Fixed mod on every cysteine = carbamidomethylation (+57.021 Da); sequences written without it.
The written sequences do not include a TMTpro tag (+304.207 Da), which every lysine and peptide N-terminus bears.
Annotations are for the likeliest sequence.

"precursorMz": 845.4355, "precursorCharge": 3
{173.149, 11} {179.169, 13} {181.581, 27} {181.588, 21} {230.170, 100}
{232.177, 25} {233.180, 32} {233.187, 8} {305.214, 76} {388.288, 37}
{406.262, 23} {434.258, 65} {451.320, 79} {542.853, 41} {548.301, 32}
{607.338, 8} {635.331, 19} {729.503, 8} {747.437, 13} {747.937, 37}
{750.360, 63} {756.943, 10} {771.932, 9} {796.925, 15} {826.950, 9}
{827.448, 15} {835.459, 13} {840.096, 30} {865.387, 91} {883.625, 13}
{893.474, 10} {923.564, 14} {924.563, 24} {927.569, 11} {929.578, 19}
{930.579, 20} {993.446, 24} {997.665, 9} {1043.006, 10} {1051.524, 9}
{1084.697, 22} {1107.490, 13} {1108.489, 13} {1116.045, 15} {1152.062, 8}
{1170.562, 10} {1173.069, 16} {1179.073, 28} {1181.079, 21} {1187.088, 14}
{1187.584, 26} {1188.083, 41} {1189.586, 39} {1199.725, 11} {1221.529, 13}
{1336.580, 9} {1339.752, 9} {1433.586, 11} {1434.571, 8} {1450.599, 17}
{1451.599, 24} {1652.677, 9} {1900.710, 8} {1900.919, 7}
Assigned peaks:
- b(5), 865.387
- y(1), 451.320
- cleaved tag, 305.214
- b(1), 434.258
- b(4), 750.360
- y(4)^2, 542.853
- b(2), 548.301
- b(10) iso1, 1451.599
- b(6), 993.446
- a(1), 406.262
- y(4), 1084.697
- b(3), 635.331
- b(10), 1450.599
- y(9)-NH3^2 iso1, 827.448
- b(8), 1221.529
- y(9)^2, 835.459
- b(7) iso1, 1108.489
- b(7), 1107.490
- y(2), 883.625
- y(5), 1199.725
- b(10)-NH3, 1433.586
- y(9)-NH3^2, 826.950
- y(3), 997.665
- a(3), 607.338
Assignment: ENSDDQNNNDSNKK, probability 99%
Modifications: only the fixed ones | Molecular formula: C84[13C]21H171N25[15N]6O40 | Monoisotopic mass: 2533.2826 Da | Precursor error: +0.8 ppm | Explained intensity: 48% | Bonds covered: 13 of 13 | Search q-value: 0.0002 | Neutral mass: 2533.285 Da

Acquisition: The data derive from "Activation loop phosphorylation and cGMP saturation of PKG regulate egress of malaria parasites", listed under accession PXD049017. The sample comes from Plasmodium falciparum 3D7. The sample: strain: 3D7; material: schizonts; treatment: compound 2 for 2 h then washout for 15 min; extract: phosphopeptides (SMOAC TiO2 and Fe-NTA), high pH reversed-phase fraction; tmt mix: PKG-GFP control, pkg T695A and pkg T695E lines (rapamycin treated), 3 biological x 2 technical replicates; fraction: 4. Digested with trypsin. Instrument = Orbitrap Eclipse; fragmentation = HCD.